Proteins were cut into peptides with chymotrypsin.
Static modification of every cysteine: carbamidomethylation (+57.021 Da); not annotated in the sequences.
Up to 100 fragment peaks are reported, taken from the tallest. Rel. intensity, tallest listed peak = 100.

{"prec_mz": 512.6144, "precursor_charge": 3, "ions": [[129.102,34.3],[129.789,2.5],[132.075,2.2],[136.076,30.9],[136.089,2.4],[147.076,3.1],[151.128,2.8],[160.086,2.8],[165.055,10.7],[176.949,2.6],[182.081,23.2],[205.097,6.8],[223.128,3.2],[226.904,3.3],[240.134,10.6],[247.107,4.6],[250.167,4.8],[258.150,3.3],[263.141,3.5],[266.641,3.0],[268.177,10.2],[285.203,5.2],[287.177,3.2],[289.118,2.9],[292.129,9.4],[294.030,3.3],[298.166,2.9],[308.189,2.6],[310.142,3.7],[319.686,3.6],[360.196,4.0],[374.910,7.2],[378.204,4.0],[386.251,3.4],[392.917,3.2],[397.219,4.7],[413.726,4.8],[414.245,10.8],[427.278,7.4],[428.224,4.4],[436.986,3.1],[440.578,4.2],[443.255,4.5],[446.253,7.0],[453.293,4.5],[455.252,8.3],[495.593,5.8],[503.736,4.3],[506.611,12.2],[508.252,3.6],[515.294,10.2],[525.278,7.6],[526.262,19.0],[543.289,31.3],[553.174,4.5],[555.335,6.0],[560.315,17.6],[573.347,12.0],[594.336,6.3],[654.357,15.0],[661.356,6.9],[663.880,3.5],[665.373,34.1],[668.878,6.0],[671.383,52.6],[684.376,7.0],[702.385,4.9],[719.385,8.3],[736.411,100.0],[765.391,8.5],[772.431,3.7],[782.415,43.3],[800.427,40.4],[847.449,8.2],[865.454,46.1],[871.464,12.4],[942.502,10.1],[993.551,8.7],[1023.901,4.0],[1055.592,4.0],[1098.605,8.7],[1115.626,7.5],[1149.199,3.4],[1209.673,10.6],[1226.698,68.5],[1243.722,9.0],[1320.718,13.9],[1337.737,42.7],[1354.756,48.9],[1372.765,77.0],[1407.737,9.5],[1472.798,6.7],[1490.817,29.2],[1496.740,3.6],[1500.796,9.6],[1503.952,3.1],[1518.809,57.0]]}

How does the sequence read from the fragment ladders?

The precursor at m/z 512.6144, charge 3+, has a neutral mass of 1534.821 Da.

Starting from water plus a proton (19.018), the y series reads from the C-terminus:
y1 182.081: +163.063 = Y
y2 310.142: +128.061 = Q
y4 594.336: +284.194 = a gap that could be K + R
y5 665.373: +71.037 = A
y6 736.411: +71.038 = A
y7 865.454: +129.043 = E
y8 993.551: +128.097 = K
y? 1407.737: +414.186 = a stretch of undetermined residues
MH+ minus the last y ion: 128.09 = K

b series from the N-terminal end, starting value H+ (1.007):
b2 285.203: +284.196 = a gap that could be K + R
b3 414.245: +129.042 = E
b4 543.289: +129.044 = E
b5 671.383: +128.094 = K
b6 800.427: +129.044 = E
b7 871.464: +71.037 = A
b8 942.502: +71.038 = A
b9 1098.605: +156.103 = R
b10 1226.698: +128.093 = K
b11 1354.756: +128.058 = Q
Taking water and the last b ion from MH+ leaves 163.06 = Y

Between the cleavages of b 285.203 and y 1407.737, by the precursor mass: 156.10 = R

So the match is KREEKEAARKQY, and its mass works out to 1534.822 Da.

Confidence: 0.99
Explained peaks:
736.41 → y6
1226.70 → b10
671.38 → b5
1354.76 → b11
865.45 → y7
782.42 → b6-H2O
1337.74 → b11-NH3
800.43 → b6
665.37 → y5
543.29 → b4
136.08 → imm Y
182.08 → y1
526.26 → b4-NH3
654.36 → b5-NH3
871.46 → b7
506.61 → p-H2O+++
414.25 → b3
1209.67 → b10-NH3
515.29 → a4
268.18 → b2-NH3
942.50 → b8
1407.74 → y11
292.13 → y2-H2O
993.55 → y8
1098.61 → b9
719.39 → y6-NH3
847.45 → y7-H2O
525.28 → b4-H2O
427.28 → internal AARK
594.34 → y4
668.88 → b11-H2O++
285.20 → b2
397.22 → b3-NH3
428.22 → internal EAAR
360.20 → y6-NH3++
772.43 → a6
310.14 → y2
263.14 → b4-H2O++
386.25 → a3